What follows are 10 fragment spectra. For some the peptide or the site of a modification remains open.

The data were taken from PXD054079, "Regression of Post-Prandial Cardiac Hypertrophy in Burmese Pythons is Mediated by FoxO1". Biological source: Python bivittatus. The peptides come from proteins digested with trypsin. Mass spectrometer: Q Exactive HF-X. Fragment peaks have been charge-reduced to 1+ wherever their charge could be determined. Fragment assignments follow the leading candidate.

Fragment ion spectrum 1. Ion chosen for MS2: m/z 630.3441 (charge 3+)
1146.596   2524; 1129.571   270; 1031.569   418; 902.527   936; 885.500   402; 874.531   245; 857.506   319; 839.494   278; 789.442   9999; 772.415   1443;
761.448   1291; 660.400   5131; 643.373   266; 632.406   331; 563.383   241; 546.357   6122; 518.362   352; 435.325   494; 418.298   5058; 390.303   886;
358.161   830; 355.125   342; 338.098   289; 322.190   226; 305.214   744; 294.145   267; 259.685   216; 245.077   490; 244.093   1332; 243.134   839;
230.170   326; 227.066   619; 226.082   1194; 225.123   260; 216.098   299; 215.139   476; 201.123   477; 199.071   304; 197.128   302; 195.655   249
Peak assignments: b1 +(+304.21)-L 418.298, b2 +Q 546.357, b5 +SGA 761.448, b10 1146.596, b10-NH3 1129.571, a1 390.303, a2 518.362, int(SGA) 216.098, whole tag 305.214
Call: (+304.21)-LQSGASGGSPSVERPR
Assignment confidence: doubtful, 30%
Could also be: -

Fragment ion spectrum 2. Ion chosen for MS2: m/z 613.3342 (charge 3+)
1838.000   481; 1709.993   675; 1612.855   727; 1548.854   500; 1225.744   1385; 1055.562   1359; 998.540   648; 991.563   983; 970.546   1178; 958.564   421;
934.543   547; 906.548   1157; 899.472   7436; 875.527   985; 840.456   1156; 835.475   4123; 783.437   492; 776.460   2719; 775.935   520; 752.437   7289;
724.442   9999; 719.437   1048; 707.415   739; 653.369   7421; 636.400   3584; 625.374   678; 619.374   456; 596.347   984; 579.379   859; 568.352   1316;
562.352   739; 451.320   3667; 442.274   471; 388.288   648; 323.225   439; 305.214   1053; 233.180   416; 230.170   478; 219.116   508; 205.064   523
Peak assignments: nothing assigned
Call: unidentified

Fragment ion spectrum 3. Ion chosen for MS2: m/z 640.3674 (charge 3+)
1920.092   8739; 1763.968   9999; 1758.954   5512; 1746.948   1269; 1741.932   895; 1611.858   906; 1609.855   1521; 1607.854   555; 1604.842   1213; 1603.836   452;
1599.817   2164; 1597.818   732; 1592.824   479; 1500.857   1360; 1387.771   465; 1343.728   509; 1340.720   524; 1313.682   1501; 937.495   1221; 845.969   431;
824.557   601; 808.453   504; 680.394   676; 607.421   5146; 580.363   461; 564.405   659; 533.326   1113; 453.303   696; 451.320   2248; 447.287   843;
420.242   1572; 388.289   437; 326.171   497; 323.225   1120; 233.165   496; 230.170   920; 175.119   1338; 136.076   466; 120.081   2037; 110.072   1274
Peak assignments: nothing assigned
Call: no confident match

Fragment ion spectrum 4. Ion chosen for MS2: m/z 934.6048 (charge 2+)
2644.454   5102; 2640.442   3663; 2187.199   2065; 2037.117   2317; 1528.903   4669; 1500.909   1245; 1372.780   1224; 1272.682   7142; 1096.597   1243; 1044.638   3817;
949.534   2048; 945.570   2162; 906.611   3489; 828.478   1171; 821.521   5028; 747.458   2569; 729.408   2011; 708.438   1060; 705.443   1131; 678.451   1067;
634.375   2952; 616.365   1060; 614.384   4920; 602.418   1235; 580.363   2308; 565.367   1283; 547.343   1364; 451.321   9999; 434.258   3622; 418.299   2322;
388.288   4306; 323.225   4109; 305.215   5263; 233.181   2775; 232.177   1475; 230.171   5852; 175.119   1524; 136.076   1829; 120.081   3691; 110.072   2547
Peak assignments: nothing assigned
Call: no reliable match

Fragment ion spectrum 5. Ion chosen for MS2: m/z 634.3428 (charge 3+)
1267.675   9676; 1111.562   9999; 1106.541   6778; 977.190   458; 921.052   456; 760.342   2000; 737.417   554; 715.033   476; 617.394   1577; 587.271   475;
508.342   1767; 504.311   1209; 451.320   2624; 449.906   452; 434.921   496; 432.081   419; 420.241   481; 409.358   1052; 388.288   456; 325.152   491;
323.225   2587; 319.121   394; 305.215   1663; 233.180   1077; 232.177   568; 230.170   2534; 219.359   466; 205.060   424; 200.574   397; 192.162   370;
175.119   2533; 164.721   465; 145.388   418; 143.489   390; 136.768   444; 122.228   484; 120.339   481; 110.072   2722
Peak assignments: nothing assigned
Call: none found

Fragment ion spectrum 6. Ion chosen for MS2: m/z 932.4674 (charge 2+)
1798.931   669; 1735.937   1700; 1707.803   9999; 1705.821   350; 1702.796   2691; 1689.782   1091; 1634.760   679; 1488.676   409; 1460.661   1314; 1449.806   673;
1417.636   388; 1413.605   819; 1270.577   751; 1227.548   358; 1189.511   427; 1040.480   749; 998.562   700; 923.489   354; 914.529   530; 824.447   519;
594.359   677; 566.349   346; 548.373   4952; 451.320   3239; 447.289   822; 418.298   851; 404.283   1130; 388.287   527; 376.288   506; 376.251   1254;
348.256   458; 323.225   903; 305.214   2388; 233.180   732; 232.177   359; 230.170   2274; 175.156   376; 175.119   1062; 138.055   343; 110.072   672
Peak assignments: nothing assigned
Call: unassigned

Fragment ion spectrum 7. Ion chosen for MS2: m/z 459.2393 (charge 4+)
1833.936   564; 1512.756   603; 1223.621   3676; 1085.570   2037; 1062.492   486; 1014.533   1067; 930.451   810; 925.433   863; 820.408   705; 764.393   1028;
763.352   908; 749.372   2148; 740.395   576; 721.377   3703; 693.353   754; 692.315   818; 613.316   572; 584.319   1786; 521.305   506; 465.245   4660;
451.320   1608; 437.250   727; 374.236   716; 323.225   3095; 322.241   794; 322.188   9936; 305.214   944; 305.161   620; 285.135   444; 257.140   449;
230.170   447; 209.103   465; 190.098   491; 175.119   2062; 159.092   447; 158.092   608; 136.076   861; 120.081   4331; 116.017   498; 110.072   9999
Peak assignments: nothing assigned
Call: unassigned

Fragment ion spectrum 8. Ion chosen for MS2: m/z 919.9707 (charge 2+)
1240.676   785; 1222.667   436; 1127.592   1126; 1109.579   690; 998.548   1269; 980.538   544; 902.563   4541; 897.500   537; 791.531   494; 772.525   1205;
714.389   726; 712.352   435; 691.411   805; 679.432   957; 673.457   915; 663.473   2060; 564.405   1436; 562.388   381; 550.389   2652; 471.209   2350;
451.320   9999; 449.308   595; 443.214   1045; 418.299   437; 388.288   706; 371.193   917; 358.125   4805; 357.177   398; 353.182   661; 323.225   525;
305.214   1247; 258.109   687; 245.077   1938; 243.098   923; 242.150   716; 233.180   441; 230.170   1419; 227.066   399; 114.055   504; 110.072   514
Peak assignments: nothing assigned
Call: no peptide assigned

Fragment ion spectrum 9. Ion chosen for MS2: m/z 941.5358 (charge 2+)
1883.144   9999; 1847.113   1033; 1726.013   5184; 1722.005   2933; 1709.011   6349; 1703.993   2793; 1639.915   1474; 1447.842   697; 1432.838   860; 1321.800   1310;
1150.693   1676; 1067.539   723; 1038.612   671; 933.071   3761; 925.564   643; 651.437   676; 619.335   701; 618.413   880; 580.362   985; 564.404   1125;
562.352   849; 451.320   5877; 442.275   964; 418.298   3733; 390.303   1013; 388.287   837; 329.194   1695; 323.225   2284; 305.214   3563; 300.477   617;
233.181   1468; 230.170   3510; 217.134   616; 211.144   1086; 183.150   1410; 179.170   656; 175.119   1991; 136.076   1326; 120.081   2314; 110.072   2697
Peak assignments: nothing assigned
Call: no confident match

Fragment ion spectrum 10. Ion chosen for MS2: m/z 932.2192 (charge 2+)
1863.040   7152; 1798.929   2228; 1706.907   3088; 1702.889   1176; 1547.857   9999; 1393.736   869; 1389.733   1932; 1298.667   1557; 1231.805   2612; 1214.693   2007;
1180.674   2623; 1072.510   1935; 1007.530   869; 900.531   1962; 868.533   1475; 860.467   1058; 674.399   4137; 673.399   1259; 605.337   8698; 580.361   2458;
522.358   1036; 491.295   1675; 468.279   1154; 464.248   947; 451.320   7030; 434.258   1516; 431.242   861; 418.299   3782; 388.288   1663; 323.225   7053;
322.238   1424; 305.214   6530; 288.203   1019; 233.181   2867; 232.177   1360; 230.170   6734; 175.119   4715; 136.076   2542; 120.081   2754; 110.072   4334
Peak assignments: nothing assigned
Call: unknown